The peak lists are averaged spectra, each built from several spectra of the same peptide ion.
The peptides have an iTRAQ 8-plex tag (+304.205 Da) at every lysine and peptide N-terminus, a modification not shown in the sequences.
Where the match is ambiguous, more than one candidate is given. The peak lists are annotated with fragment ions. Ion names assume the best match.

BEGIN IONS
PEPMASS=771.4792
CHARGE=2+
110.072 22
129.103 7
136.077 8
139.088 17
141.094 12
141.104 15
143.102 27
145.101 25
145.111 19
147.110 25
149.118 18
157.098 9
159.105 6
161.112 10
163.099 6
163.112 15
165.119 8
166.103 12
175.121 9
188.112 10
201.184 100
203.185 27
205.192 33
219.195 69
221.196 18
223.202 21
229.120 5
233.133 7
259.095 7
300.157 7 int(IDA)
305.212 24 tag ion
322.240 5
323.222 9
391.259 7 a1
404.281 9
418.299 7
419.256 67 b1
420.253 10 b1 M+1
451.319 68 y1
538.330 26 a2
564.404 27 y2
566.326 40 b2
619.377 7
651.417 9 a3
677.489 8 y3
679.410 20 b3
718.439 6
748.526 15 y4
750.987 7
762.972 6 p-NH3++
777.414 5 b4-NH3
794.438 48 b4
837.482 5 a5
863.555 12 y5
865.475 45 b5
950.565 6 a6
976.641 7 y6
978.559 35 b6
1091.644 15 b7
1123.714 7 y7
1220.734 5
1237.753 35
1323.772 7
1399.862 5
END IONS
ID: NFIDAIIK
Conf.: very high, 99%
Alternatives: -
Modified residues: only the fixed ones
Theoretical neutral mass: 1540.9438 Da
Cleavages seen: 7 of 7
Protein: Trigger factor (tig, P0A850)
Position in protein: 74-81
Order taken from the database: none

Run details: Origin (species): Escherichia coli. MS2 fragmentation method: HCD.